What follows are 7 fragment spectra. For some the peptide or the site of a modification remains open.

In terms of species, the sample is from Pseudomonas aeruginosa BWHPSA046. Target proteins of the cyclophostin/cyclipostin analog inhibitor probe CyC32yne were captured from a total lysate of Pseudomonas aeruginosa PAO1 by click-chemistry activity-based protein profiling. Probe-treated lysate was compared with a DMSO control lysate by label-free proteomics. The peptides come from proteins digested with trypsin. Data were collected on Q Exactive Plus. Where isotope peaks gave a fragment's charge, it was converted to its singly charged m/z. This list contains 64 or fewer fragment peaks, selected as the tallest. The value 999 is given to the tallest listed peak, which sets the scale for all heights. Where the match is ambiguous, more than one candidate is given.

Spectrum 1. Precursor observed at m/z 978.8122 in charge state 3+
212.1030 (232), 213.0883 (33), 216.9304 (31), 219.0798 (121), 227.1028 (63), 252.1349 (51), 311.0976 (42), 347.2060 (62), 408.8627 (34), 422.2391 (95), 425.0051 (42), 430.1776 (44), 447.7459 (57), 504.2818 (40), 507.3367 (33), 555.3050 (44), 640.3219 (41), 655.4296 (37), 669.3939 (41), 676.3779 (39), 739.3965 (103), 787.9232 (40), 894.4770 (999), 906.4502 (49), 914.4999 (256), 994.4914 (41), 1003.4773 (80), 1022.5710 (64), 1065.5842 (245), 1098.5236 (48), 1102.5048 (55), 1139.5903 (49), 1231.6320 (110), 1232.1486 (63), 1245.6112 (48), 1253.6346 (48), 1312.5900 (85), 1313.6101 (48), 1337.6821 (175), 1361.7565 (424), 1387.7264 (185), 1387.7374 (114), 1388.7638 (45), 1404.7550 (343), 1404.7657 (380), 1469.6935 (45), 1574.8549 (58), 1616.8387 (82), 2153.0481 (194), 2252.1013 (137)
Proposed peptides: {"M[+15.9949]APNPIVFAC[+57.0215]SNPDPEIK[+43.0058]PELAHATR": "40%", "another sequence or form": "60%"}
Annotated peaks: b2 219.08, b3-CH4SO 252.13, y3 347.21, internal-PNPI 422.24, b4 430.18, y8++ 447.75, y5 555.31, b6 640.32, y8 894.48, y9 1065.58, y19++ 1098.52, y12-NH3 1387.74, y12 1404.76, y14 1616.84

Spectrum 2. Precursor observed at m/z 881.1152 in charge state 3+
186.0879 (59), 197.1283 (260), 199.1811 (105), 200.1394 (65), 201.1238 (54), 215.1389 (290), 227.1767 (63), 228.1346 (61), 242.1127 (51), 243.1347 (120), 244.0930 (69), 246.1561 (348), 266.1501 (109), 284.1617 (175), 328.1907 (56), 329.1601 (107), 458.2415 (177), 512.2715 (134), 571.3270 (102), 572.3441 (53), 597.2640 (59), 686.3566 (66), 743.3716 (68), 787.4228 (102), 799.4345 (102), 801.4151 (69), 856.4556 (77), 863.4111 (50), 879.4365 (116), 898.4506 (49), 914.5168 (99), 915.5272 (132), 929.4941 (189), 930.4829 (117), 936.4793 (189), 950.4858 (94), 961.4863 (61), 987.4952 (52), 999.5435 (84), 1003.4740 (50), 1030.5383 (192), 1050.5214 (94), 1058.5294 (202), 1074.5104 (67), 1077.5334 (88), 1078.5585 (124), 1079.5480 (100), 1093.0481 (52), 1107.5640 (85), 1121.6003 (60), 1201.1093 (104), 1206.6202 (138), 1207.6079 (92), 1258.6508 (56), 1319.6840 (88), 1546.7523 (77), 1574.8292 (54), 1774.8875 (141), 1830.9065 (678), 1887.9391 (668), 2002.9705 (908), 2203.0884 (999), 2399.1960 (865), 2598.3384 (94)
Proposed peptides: {"EIPVSIDGPC[+57.0215]GPLE[+57.0215]ALHLDLPDAR": "55%", "EIPVSIDGPC[+57.0215]GPLEALHLD[+57.0215]LPDAR": "5%", "another sequence or form": "40%"}
The doubt is over which residue is modified.
Annotated peaks (best match): internal-PV 197.13, internal-SI 201.12, a2 215.14, b2 243.13, y2 246.16, internal-PVS-H2O 266.15, internal-PVS 284.16, y4 458.24, internal-PVSID 512.27, y5 571.33, y6 686.36, y14++ 787.42, y7 799.43, y8 936.48, y19++ 1058.53, y20-H2O++ 1093.05, y16 1830.91, y17 1887.94, y18 2002.97, y20 2203.09, y22 2399.20

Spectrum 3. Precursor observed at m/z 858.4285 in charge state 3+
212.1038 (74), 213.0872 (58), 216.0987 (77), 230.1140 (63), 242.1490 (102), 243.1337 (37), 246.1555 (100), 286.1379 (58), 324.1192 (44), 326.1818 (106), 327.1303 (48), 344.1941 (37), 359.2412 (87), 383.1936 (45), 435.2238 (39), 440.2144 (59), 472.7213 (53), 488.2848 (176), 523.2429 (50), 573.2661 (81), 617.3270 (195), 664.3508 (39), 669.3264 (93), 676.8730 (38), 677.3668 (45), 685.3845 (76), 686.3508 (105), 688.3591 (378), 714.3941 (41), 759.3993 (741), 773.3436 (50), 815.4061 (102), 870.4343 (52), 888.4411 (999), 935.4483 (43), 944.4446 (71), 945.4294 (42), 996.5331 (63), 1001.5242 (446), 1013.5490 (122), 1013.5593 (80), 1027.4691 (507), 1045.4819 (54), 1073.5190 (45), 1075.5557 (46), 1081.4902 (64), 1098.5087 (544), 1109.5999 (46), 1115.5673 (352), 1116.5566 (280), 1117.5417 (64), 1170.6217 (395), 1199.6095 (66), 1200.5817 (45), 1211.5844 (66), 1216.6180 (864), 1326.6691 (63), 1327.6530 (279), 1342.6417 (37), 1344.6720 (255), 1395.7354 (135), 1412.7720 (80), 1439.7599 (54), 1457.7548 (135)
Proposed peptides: {"ATK[+43.0058]GGDIEETALQTNLEAAEEIAR": "55%", "[+43.0058]-ATKGGDIEETALQTNLEAAEEIAR": "35%"}
The doubt is over which residue is modified.
Annotated peaks (best match): internal-QT-H2O 212.10, internal-TN 216.10, internal-QT 230.11, internal-LQ 242.15, internal-IE 243.13, y2 246.16, internal-GDI 286.14, b3-H2O 326.18, b3 344.19, y3 359.24, b9++ 472.72, y4 488.28, b10++ 523.24, b6 573.27, y5 617.33, b7-NH3 669.33, b7 686.35, y6 688.36, y7 759.40, y8-H2O 870.43, y8 888.44, y17-H2O++ 935.45, b9 944.44, y9 1001.52, b10-H2O 1027.47, b10 1045.48, b11-H2O 1098.51, y10 1115.57, y11-NH3 1199.61, b12-H2O 1211.58, y11 1216.62, y12-H2O 1326.67, y12-NH3 1327.65, y12 1344.67, y13-H2O 1439.76, y13 1457.75

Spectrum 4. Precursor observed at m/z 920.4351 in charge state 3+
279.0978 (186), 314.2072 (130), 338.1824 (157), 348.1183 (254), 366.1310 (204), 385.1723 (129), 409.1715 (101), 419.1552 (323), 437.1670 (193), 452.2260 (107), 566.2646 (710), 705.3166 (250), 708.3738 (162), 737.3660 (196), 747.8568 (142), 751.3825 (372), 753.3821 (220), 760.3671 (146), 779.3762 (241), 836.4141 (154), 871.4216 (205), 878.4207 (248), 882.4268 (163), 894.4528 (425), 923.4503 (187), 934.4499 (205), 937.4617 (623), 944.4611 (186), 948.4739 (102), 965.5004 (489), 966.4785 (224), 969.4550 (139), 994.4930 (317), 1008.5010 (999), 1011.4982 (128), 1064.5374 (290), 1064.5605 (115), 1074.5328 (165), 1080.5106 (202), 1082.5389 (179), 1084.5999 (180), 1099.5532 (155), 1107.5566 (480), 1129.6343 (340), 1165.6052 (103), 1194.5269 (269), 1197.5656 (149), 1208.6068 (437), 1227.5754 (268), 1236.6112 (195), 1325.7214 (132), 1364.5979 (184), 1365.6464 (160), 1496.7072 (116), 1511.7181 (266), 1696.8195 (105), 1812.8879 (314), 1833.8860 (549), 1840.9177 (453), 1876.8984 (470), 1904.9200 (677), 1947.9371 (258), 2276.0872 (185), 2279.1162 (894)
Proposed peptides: no confident match

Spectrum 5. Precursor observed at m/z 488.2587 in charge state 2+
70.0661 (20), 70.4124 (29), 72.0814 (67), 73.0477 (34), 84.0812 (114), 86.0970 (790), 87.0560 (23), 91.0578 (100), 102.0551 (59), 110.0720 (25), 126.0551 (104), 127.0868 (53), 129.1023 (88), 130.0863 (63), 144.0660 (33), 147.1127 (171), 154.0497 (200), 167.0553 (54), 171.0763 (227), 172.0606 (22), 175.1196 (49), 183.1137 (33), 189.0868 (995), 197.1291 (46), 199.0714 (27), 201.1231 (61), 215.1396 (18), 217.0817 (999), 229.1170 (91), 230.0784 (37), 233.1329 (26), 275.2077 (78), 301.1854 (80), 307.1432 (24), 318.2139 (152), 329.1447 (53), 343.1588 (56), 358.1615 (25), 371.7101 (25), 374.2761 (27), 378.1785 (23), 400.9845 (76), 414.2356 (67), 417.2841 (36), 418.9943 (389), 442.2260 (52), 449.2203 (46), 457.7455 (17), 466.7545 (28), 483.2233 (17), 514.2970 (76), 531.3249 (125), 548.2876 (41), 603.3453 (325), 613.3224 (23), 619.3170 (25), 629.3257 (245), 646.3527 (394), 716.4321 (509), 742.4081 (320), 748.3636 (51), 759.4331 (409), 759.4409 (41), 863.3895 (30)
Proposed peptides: {"SEIDNVK[+43.0058]K": "90%"}
Taxon: Homo sapiens
Annotated peaks: V immonium 72.08, K-NH3 immonium 84.08, L/I immonium 86.10, N immonium 87.06, E immonium 102.06, y1-H2O 129.10, y1-NH3 130.09, y1 147.11, a2 189.09, b2-H2O 199.07, internal-ID-CO 201.12, b2 217.08, internal-ID 229.12, internal-DN 230.08, y2-NH3 301.19, y2 318.21, internal-DNV 329.14, internal-IDN 343.16, internal-EID 358.16, y6-NH3++ 371.71, y3 417.28, internal-IDNV 442.23, y4-NH3 514.30, y4 531.32, y5-NH3 629.33, y5 646.35, y6-NH3 742.41, y6 759.43

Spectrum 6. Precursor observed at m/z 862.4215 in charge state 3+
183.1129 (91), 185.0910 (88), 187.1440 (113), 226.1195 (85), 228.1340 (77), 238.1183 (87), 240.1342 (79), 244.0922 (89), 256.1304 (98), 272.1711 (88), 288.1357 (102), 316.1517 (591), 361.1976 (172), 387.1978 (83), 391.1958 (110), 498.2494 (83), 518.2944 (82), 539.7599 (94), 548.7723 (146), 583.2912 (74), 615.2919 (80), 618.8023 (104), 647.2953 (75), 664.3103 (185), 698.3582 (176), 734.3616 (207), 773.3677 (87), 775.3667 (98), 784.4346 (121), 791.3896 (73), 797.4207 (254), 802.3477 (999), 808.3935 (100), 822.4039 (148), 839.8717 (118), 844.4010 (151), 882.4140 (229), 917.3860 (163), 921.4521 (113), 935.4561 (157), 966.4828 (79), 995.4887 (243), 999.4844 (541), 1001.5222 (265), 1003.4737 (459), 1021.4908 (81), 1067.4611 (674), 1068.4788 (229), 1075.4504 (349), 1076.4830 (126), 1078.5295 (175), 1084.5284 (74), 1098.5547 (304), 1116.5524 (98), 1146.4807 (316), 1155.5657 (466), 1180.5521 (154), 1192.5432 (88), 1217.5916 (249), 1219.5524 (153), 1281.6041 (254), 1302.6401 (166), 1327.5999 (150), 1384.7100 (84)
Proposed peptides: {"GRVEQQVSDVGFTLGEM[+15.9949]ESTIER picked at isotope +2": "90%"}
Annotated peaks: y4 518.29, b6 698.36, y6 734.36, b7 797.42, b9 999.48, y9-CH4SO 1003.47, y9 1067.46, b10 1098.55, y10-CH4SO 1116.55, b11 1155.57, y10 1180.55, y11-CH4SO 1217.59, y11 1281.60, b12 1302.64

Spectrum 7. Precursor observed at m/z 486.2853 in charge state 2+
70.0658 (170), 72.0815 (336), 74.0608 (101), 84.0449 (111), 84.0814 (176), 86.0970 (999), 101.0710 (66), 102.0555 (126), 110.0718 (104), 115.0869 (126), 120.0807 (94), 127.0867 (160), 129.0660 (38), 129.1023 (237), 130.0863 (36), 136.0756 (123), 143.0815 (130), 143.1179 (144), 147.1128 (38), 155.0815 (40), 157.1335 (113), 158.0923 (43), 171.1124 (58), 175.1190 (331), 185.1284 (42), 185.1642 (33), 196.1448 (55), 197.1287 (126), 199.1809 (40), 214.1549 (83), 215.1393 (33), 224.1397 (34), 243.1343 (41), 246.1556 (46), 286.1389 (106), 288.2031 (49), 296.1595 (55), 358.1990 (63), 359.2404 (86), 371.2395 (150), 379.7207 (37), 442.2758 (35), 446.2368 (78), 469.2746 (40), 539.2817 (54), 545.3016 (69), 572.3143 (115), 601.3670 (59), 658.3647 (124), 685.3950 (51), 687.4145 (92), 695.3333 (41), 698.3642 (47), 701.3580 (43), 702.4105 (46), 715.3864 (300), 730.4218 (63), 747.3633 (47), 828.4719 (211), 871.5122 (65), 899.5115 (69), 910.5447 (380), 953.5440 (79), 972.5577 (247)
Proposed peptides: {"QIEAK[+43.0058]ALR": "70%", "another sequence or form": "30%"}
Annotated peaks: E-H2O immonium 84.04, L/I immonium 86.10, a1 101.07, E immonium 102.06, y1-NH3 158.09, y1 175.12, a2 214.15, b2-H2O 224.14, y2 288.20, y3 359.24, y6 730.42